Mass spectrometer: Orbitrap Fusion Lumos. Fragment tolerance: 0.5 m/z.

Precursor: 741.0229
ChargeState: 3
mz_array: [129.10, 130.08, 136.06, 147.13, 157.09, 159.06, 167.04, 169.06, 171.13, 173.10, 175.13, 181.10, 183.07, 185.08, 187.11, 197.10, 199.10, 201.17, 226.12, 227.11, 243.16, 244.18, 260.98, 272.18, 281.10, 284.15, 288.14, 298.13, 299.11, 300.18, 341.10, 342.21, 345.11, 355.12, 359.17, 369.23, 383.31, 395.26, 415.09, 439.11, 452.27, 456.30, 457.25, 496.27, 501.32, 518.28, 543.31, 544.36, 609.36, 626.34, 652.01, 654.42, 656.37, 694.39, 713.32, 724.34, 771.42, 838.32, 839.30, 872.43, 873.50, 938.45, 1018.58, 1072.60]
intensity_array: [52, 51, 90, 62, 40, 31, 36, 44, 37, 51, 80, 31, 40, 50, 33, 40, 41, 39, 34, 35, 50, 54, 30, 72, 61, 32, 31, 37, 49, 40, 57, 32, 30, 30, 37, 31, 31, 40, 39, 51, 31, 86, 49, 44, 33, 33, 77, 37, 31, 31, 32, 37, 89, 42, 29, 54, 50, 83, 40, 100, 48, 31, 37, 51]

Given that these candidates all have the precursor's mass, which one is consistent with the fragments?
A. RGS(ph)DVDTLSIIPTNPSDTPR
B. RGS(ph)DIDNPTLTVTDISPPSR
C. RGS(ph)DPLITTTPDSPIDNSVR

Choose B, RGS(ph)DIDNPTLTVTDISPPSR.

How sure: 0.99
Peak labels: 175.13 [y1] | 359.17 [y3] | 456.30 [y4] | 543.31 [y5] | 656.37 [y6] | 771.42 [y7] | 872.43 [y8] | 1072.60 [y10] | 496.27 [b4] | 724.34 [b6] | 838.32 [b7] | 157.09 [y1-H2O] | 938.45 [b9-H3PO4] | 129.10 [a1] | 544.36 [y5 13C] | 839.30 [b7 13C] | 873.50 [y8 13C]